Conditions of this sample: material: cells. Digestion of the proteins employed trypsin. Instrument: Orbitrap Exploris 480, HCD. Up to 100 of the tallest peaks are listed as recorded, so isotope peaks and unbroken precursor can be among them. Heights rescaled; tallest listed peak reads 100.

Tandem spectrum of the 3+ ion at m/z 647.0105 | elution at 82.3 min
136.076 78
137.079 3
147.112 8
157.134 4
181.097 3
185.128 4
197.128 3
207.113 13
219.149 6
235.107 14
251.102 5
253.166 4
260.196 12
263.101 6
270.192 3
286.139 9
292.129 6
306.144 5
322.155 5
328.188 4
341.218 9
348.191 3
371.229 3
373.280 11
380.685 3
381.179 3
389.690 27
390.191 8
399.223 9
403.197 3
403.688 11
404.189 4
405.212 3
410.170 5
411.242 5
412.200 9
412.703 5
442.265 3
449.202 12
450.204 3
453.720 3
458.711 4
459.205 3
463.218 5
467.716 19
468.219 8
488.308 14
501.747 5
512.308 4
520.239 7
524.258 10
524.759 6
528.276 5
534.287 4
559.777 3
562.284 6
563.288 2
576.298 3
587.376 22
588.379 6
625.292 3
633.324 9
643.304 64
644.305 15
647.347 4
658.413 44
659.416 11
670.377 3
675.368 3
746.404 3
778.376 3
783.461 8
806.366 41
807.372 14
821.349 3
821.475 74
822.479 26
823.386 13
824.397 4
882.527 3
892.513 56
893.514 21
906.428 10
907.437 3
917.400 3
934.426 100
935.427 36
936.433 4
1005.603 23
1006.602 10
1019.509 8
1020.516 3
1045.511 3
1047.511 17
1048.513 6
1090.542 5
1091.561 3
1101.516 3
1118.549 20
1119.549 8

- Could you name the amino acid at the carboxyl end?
  Residue: lysine (K).

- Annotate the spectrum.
  imm Y at 136.08; imm Y M+1 at 137.08; y(1) at 147.11; internal LA-CO at 157.13; internal LA at 185.13; internal AY-CO at 207.11; internal AY at 235.11; b(2)-NH3 at 253.17; y(2) at 260.20; b(2) at 270.19; internal AVD at 286.14; internal YQ at 292.13; internal AYA at 306.14; b(5)^2+ at 322.16; internal VDI at 328.19; internal LAY at 348.19; y(3) at 373.28; internal AVDI at 399.22; b(6)^2+ at 403.69; b(6)^2+ M+1 at 404.19; internal YQL at 405.21; y(7)^2+ at 411.24; internal YAVD at 449.20; internal YAVD M+1 at 450.20; b(7)-H2O^2+ at 458.71; b(7)-NH3^2+ at 459.21; b(7)^2+ at 467.72; b(7)^2+ M+1 at 468.22; y(4) at 488.31; internal DYQL at 520.24; b(8)^2+ at 524.26; b(8)^2+ M+1 at 524.76; b(4) at 528.28; b(9)^2+ at 559.78; y(5) at 587.38; y(5) M+1 at 588.38; b(5)-H2O at 625.29; b(5) at 643.30; b(5) M+1 at 644.31; y(6) at 658.41; y(6) M+1 at 659.42; a(6) at 778.38; b(6) at 806.37; b(6) M+1 at 807.37; y(7) at 821.48; y(7) M+1 at 822.48; y(8) at 892.51; y(8) M+1 at 893.51; a(7) at 906.43; a(7) M+1 at 907.44; b(7)-NH3 at 917.40; b(7) at 934.43; b(7) M+1 at 935.43; b(7) M+2 at 936.43; y(9) at 1005.60; y(9) M+1 at 1006.60; a(8) at 1019.51; a(8) M+1 at 1020.52; b(8) at 1047.51; b(8) M+1 at 1048.51; b(9)-NH3 at 1101.52; b(9) at 1118.55; b(9) M+1 at 1119.55

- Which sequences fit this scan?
  LREEDYQLAYAVDILK (prob. 99%)
Likely also present: FDFVIIDTPPK, 2+, precursor 646.35. Ions: b(2) at 263.10; y(3) at 341.22; b(3) at 410.17; y(4) at 442.27; y(6) at 670.38; y(7) at 783.46; y(8) at 882.53